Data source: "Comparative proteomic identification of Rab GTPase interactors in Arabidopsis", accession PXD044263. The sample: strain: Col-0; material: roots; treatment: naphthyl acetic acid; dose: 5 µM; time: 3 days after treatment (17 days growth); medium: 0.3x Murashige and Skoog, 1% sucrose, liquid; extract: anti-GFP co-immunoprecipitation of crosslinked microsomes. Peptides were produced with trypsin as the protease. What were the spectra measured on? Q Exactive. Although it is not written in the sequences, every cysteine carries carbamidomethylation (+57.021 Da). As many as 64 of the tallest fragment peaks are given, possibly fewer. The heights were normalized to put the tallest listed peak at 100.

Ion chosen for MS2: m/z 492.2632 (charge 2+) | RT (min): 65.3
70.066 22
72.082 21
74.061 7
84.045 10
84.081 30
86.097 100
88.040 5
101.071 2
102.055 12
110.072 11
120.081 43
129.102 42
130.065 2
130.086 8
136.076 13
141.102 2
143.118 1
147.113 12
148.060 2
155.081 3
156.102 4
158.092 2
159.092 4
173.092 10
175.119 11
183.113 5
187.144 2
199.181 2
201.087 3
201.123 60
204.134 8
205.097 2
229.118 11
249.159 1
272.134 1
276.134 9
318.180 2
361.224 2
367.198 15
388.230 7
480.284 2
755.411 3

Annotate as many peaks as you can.
147.113,y1
204.134,y2
367.198,y3
480.284,y4
755.411,y7
229.118,b2
129.102,y1-H2O
130.086,y1-NH3
88.040,a1
201.123,a2
205.097,internal-GF
276.134,internal-AGF
318.180,internal-GFI
84.081,Imm-K-NH3
86.097,Imm-L/I
120.081,Imm-F
136.076,Imm-Y

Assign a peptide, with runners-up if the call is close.
DLAGFIYGK
P(correct): 0.99

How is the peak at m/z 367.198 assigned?
The peak at m/z 367.198 is y3: the last 3 residues (YGK), charge 1+.